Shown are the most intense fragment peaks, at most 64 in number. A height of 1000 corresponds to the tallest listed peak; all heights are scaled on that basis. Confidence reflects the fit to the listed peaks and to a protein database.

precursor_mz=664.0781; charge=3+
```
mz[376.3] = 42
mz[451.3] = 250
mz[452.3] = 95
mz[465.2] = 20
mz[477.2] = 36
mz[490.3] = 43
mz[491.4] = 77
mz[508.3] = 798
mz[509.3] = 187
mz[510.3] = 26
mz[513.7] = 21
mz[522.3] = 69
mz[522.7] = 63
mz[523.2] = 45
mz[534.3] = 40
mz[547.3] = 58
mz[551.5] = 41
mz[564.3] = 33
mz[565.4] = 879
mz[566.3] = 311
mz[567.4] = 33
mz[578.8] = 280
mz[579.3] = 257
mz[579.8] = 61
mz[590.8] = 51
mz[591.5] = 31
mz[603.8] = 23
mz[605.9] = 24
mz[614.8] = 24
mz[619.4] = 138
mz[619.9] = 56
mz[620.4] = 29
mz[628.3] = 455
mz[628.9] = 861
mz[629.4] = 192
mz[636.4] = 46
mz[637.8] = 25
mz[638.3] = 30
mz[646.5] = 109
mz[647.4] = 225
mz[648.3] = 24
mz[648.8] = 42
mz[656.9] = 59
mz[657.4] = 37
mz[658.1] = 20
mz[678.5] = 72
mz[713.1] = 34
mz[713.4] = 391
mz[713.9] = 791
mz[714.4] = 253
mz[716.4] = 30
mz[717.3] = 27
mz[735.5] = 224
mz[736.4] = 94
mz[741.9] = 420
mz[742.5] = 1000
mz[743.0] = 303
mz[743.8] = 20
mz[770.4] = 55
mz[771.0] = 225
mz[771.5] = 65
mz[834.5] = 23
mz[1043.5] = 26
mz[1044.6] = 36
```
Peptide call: (tmtpro)-SVPQVLDLVGLGGK(tmtpro) (near certain, 99%)
PTMs: a TMTpro tag on the N-terminus and a TMTpro tag on K14; Molecular formula: C78[13C]14H158N18[15N]4O25; Theoretical neutral mass: 1989.2120 Da; Intensity explained: 55%; Bonds covered: 8 of 13; Protein's organism: Streptomyces formicae; Order not shown by the fragments: S1-Q4, V5-D7
Matched peaks:
451.3  y1
452.3  y1 13C
490.3  y2-H2O
508.3  y2
509.3  y2 13C
547.3  y3-H2O
565.4  y3
566.3  y3 13C
578.8  b8^2
619.4  b9-H2O^2
628.9  b9^2
656.9  b10^2
678.5  y4
713.9  b11^2
716.4  b4
735.5  y5
736.4  y5 13C
741.9  b12^2
770.4  b13^2
834.5  y6
1043.5  b7

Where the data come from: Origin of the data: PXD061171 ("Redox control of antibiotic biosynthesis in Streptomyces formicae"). Organism of origin: Streptomyces formicae. Sample details: material: whole-cell biomass; medium: SFM agar; time: 5 days growth. Digestion protease: trypsin. How were the spectra acquired? On Orbitrap Eclipse, using CID. Expect fragment mass errors of up to 0.5 m/z.